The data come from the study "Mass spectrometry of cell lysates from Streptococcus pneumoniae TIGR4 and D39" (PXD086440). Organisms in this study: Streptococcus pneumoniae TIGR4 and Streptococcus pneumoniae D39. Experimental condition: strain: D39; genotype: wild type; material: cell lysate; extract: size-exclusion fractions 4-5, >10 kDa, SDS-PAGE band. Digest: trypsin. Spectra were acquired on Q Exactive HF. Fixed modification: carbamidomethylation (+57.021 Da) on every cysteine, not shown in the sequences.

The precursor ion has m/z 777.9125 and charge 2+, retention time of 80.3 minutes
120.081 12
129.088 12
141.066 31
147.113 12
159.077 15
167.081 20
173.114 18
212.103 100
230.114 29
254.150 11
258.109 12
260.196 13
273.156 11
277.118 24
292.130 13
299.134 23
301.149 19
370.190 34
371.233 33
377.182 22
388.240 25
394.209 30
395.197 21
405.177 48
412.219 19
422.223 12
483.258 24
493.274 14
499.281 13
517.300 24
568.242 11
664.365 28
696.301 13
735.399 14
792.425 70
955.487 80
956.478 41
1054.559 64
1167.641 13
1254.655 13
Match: GTAASIVYGAFEQIK, 99%
PTMs: none
Formula: C71H111N17O22
Intensity explained: 69%
Backbone bonds with an ion: 12 of 14
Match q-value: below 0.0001
Source protein: Small ribosomal subunit protein uS7 (rpsG, Q04MH8)
Location: 37-51
Organism: Streptococcus pneumoniae
Observed mass: 1553.810 Da
Fragment matches: {"F immonium": 120.081, "b2-H2O": 141.066, "y1": 147.113, "b2": 159.077, "b3-H2O": 212.103, "b3": 230.114, "internal EQ": 258.109, "y2": 260.196, "a4": 273.156, "internal FE": 277.118, "internal YGA": 292.130, "b4": 301.149, "y3-NH3": 371.233, "internal FEQ": 405.177, "b6-H2O": 483.258, "y4-H2O": 499.281, "y4": 517.300, "y5": 664.365, "y6": 735.399, "y7": 792.425, "y8": 955.487, "y9": 1054.559, "y10": 1167.641, "y11": 1254.655}